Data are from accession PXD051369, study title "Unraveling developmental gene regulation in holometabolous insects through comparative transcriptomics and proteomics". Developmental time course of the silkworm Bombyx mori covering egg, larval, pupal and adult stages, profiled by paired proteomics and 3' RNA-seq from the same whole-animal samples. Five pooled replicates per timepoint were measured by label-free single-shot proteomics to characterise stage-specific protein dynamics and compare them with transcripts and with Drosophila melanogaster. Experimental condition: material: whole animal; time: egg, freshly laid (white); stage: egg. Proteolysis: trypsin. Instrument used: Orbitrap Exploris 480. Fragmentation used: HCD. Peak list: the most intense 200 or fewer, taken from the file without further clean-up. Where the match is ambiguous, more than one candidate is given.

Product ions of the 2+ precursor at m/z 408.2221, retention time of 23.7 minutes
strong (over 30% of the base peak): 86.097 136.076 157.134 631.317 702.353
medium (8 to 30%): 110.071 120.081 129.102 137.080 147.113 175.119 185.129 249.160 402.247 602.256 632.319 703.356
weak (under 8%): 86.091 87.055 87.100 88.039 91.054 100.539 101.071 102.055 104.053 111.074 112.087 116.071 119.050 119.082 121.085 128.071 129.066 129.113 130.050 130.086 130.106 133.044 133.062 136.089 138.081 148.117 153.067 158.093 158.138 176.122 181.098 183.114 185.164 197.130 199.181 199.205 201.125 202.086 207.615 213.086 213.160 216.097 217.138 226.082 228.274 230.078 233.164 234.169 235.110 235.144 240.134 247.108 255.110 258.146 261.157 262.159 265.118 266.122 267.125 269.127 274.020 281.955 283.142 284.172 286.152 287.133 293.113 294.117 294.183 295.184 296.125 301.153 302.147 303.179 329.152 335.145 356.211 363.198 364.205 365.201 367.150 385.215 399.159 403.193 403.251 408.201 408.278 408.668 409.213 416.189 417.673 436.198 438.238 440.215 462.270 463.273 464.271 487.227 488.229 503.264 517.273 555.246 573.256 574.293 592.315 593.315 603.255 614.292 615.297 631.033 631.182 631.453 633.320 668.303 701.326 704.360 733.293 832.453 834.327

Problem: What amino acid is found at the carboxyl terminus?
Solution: That is arginine (R).

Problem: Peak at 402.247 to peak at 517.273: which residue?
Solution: Difference 115.026, in line with aspartate (D) (residue mass 115.027).

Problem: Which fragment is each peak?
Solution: 86.10 imm(L/I), 87.10 imm(L/I) isotope, 88.04 imm(D), 101.07 imm(Q), 112.09 imm(R-NH3), 129.07 internal-AG, 129.11 imm(R), 157.13 a2, 158.09 y1-NH3, 158.14 a2 isotope, 175.12 y1, 176.12 y1 isotope, 185.13 b2, 230.08 internal-GGD, 286.15 y2-NH3, 303.18 y2, 385.22 y3-NH3, 402.25 y3, 403.25 y3 isotope, 517.27 y4, 574.29 y5, 614.29 y6-NH3, 615.30 y6-NH3 isotope, 631.32 y6, 632.32 y6 isotope, 633.32 y6 2nd isotope, 702.35 y7, 703.36 y7 isotope, 704.36 y7 2nd isotope

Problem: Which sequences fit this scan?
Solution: LAGGDVQR
Estimated confidence: 99%